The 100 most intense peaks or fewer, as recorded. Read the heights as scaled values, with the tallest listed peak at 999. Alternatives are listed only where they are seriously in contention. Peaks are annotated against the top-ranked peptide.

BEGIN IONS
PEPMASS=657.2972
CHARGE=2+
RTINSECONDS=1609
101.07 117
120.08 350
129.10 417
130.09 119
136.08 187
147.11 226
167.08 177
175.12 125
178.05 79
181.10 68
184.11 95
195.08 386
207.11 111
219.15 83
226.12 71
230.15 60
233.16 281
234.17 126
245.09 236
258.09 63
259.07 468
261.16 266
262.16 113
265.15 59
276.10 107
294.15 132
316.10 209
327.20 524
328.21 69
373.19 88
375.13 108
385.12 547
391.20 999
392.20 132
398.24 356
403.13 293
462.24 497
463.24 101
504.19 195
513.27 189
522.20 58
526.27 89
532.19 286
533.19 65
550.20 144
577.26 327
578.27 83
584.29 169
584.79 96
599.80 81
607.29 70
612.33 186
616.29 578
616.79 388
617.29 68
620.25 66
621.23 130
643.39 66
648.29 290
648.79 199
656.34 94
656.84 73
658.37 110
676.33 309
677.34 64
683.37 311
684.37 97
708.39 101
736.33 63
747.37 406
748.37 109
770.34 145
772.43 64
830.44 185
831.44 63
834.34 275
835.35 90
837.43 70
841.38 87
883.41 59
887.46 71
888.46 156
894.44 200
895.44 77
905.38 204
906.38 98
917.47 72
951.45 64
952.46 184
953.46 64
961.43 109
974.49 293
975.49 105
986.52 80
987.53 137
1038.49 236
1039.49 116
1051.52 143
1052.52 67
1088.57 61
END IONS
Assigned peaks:
y3: 391.20
y3-CH4SO: 327.20
y4: 462.24
b2-NH3: 259.07
y1-H2O: 129.10
y7: 747.37
y4-CH4SO: 398.24
imm(F): 120.08
y5: 577.26
y7-CH4SO: 683.37
y6: 676.33
y10-CH4SO: 974.49
b4-NH3: 403.13
precursor-H2O^2: 648.29
b8-H2O: 834.34
y10: 1038.49
y1: 147.11
b3-NH3: 316.10
b9-H2O: 905.38
y8: 894.44
precursor-H2O^2 iso1: 648.79
y5-CH4SO: 513.27
y6-CH4SO: 612.33
y8-CH4SO: 830.44
b5-NH3: 550.20
y3 iso1: 392.20
y2: 294.15
b6-NH3: 621.23
y1-NH3: 130.09
a1: 101.07
y10 iso1: 1039.49
y7 iso1: 748.37
b2: 276.10
y10-CH4SO iso1: 975.49
y4 iso1: 463.24
b9-H2O iso1: 906.38
y7-CH4SO iso1: 684.37
b8-H2O iso1: 835.35
y3-H2O: 373.19
y5 iso1: 578.27
y8 iso1: 895.44
y9-CH4SO: 917.47
y3-CH4SO iso1: 328.21
b6-H2O: 620.25
y6 iso1: 677.34
b2-H2O: 258.09
y8-CH4SO iso1: 831.44
y2-CH4SO: 230.15
Possible identities:
- QM[Oxidation]GSFAVDAPM[Oxidation]K (99%)
Molecular formula: C55H88N14O19S2; Mass error: +0.5 ppm; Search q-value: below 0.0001; From protein: Pyridoxal 5'-phosphate synthase subunit PdxT (pdxT, A0A0S3UJW0); Location: 114-125; Taxon: Prevotella intermedia

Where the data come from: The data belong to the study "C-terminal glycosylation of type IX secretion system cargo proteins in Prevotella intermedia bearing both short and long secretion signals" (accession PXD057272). Sampled organism(s): Prevotella intermedia ATCC 25611 = DSM 20706. Conditions of this sample: strain: ATCC 25611; medium: brain-heart infusion and tryptic soy broth with hemin, vitamin K and cysteine; time: 24 h growth. The proteins had been digested by trypsin. The instrument was Orbitrap Fusion Lumos.